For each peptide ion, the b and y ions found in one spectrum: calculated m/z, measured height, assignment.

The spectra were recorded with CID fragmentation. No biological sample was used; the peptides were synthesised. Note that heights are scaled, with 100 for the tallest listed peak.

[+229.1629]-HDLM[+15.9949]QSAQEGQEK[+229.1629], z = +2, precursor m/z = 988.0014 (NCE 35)
376.276 29 y1
482.256 57 b2
595.340 14 b3
690.398 57 y4
819.441 14 y5
947.500 100 y6
957.466 100 b6
1018.537 14 y7
1105.569 29 y8
1285.604 29 b9
1493.747 14 y11

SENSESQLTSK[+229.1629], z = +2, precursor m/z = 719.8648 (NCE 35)
217.082 2 b2
331.125 4 b3
376.276 33 y1
418.157 4 b4
463.308 70 y2
511.290 4 y7^2
547.199 12 b5
554.806 1 y8^2
564.355 100 y3
611.827 25 y9^2
634.231 8 b6
676.349 36 y10^2
677.440 53 y4
762.290 11 b7
805.498 16 y5
875.374 29 b8
892.530 38 y6
976.422 23 b9
1021.573 8 y7
1063.454 10 b10
1108.605 7 y8
1222.648 2 y9

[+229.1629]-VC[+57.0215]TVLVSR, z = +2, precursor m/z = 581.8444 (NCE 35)
175.119 13 y1
262.151 6 y2
329.239 32 b1
361.219 7 y3
474.303 12 y4
489.269 15 b2
590.317 21 b3
674.420 19 y6
689.385 75 b4
802.469 100 b5
834.450 86 y7
901.538 57 b6
988.570 31 b7